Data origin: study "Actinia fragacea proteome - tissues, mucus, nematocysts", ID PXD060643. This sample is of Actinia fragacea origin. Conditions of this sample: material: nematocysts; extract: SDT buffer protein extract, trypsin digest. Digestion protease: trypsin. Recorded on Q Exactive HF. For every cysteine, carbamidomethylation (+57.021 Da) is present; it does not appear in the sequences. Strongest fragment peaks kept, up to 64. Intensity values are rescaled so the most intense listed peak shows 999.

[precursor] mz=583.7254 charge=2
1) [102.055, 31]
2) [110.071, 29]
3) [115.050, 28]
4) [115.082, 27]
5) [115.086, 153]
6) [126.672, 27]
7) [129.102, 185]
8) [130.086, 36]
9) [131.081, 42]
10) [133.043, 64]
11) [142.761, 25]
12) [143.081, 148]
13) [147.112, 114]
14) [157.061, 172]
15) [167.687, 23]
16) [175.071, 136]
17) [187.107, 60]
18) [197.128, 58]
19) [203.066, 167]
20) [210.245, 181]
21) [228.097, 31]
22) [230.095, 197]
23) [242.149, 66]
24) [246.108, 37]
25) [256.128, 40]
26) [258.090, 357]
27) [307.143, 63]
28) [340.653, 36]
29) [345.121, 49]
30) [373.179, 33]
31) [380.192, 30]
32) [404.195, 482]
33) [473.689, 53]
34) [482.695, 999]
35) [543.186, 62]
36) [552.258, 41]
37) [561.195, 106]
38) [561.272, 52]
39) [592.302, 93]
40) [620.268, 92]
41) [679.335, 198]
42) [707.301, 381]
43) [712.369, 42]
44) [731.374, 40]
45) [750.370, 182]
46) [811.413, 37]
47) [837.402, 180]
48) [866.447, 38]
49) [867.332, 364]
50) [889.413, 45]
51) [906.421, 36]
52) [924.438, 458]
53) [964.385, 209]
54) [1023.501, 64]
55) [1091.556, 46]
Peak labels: 147.112 y1 +K; 307.143 y2 +C; 404.195 y3 +P; 620.268 y5 +SE; 707.301 y6 +S; 867.332 y7 +C; 964.385 y8 +P; 482.695 y8 2+; 203.066 b2 +SD; 129.102 y1-H2O; 130.086 y1-NH3; 473.689 y8-H2O 2+; 175.071 a2; 230.095 int(PC-CO); 258.090 int(PC); 345.121 int(PCS); 561.195 int(PCSSE); 102.055 imm(E); 133.043 imm(C(cam))
What it could be:
#1 SDPCSSEPCK (confidence 99%)
Modifications: only the fixed ones
Theoretical neutral mass: 1165.4380 Da
Precursor mass error: -1.5 ppm
Observed mass: 1165.436 Da
Residues whose order the peaks leave open: S1-D2, S6-E7